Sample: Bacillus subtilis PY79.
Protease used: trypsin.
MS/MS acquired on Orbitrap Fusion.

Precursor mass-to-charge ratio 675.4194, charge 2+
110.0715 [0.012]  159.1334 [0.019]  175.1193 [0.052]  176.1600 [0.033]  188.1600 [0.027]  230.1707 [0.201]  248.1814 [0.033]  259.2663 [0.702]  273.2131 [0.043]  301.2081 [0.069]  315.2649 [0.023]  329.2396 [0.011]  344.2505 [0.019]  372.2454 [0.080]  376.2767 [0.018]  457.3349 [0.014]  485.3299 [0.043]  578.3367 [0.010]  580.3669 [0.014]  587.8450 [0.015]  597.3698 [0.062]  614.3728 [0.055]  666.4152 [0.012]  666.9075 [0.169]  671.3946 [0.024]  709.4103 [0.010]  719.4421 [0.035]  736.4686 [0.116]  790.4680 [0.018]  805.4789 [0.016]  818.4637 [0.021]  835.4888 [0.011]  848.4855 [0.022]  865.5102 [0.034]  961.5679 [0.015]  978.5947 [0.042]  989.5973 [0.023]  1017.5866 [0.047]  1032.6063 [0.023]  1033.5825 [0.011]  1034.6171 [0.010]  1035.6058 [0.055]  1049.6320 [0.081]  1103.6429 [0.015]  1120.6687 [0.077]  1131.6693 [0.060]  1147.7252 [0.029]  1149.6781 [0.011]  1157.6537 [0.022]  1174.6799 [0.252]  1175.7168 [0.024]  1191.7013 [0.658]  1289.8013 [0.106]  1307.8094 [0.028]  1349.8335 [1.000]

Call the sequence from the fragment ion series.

Converting the precursor at m/z 675.4194 (2+) to neutral mass gives 1348.824 Da.

y ions read from the C-terminal end; the starting point is water plus a proton (19.018):
y1 175.1193: +156.1015 = R
y(n) 736.4686: +561.3493 = residues not identified by this step
y(n) 865.5102: +129.0416 = E
y(n) 978.5947: +113.0845 = L/I
y(n) 1049.6320: +71.0373 = A
Delta (MH+ - last y): 300.20 = A with the terminal +229.16

b-ion ladder, read starting at the N-terminus, from a single proton (1.007):
b1 301.2081: +300.2008 = A with the terminal +229.16
b2 372.2454: +71.0373 = A
b3 485.3299: +113.0845 = L/I
b4 614.3728: +129.0429 = E
b5 671.3946: +57.0218 = G
b6 818.4637: +147.0691 = F
b7 1175.7168: +357.2531 = K(+229.16)
From the last b ion to the whole peptide (MH+, less water): 156.10 = R

The matched sequence, [+229.1629]-AAIEGFK[+229.1629]R, has a theoretical mass of 1348.823 Da. These steps cannot tell L from I.

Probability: 99%
Fragment assignments: 175.1193 y1, 736.4686 y4, 865.5102 y5, 978.5947 y6, 1049.6320 y7, 301.2081 b1, 372.2454 b2, 485.3299 b3, 614.3728 b4, 671.3946 b5, 818.4637 b6, 1175.7168 b7, 719.4421 y4-NH3, 848.4855 y5-NH3, 961.5679 y6-NH3, 1032.6063 y7-NH3, 273.2131 a1, 344.2505 a2, 457.3349 a3, 790.4680 a6, 1147.7252 a7, 666.4152 precursor-H2O++, 666.9075 precursor-NH3++, 1349.8335 precursor, 230.1707 intact tag